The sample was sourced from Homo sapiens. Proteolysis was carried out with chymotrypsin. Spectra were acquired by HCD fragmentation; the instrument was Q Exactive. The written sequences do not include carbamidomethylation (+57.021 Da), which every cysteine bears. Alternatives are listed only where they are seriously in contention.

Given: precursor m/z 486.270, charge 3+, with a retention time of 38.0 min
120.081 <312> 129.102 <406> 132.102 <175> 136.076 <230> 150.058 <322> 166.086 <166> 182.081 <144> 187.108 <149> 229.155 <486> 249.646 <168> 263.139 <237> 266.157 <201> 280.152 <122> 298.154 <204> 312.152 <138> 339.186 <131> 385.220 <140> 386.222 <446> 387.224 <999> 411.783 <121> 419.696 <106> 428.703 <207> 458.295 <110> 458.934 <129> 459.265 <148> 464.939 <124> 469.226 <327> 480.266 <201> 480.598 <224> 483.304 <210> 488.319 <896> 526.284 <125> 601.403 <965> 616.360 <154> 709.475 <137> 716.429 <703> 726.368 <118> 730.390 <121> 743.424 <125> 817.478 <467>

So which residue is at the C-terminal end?
L/I (leucine or isoleucine).

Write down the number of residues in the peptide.
A total of 12 residues.

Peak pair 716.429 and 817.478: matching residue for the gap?
Subtraction gives 101.049, which matches the residue mass of threonine (T) (101.048).

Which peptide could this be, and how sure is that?
HKM[Oxidation]INTDLSRIL [0.99]

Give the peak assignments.
- 601.403: y5
- 488.319: y4
- 716.429: y6
- 817.478: y7
- 480.598: p-NH3 3+
- 428.703: b7 2+
- 480.266: p-H2O 3+
- 132.102: y1
- 312.152: b5-NH3 2+
- 526.284: b4
- 464.939: p-CH4SO 3+
- 419.696: b7-H2O 2+

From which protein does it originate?
Large ribosomal subunit protein uL4 (RPL4, P36578), residues 282 to 293.